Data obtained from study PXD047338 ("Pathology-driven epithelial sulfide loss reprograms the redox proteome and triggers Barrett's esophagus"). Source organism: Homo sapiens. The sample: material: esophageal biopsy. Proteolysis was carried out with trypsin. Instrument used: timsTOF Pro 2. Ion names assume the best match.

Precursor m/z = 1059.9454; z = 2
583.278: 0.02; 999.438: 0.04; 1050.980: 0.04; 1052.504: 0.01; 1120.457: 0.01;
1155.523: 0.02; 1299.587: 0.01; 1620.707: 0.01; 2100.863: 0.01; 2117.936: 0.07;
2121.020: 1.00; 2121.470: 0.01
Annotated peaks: 583.278 y5; 999.438 y9; 1155.523 y11; 1299.587 y13; 1620.707 y16; 1120.457 b13
Peptide: N(-17.03)GVGTSSSM(+15.99)GSGVSDDVFSSSR (prob. 0.35) / anything else (prob. 0.65)
Precursor neutral mass: 2117.876 Da